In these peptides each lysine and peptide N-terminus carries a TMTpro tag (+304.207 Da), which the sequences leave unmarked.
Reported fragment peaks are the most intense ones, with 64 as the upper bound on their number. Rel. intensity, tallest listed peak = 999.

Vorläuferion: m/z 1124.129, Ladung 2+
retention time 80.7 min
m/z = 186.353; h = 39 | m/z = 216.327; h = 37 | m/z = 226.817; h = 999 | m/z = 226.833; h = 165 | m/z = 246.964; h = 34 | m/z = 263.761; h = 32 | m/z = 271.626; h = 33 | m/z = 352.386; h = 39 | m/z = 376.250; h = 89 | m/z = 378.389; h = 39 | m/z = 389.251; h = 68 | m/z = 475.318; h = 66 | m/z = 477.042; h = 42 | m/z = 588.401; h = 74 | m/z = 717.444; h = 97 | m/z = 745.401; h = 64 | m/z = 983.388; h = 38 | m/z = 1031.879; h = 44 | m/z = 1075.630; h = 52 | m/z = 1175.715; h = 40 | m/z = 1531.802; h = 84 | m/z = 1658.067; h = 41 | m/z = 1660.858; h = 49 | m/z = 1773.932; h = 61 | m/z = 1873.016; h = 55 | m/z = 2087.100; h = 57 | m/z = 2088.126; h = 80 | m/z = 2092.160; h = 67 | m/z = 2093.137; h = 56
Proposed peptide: AVLETTGVVQGEAALDTLR
Match confidence: 90%
Modifications: only the fixed ones
Formula: C91[13C]7H168N24[15N]2O33
Explained intensity: 17%
Bonds covered: 6 of 18
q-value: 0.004
Order taken from the database: T5-V8, V9-D16, T17-R19
Interpreted peaks:
y(3): 389.251
b(1): 376.250
b(2): 475.318
b(3): 588.401
b(4): 717.444
b(8): 1075.630

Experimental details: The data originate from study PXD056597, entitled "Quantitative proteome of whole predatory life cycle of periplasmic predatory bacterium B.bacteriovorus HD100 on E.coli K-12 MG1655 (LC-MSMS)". organism=Bdellovibrio bacteriovorus HD100. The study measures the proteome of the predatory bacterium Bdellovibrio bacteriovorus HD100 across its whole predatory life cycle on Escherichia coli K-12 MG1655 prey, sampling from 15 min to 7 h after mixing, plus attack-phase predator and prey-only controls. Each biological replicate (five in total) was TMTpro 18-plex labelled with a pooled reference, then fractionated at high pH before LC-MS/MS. The sample: strain: HD100 and K-12 MG1655; material: cell pellet; genotype: wild type; medium: Ca/HEPES buffer. The protein sample was treated with trypsin for digestion. Instrument used: Orbitrap Fusion Lumos.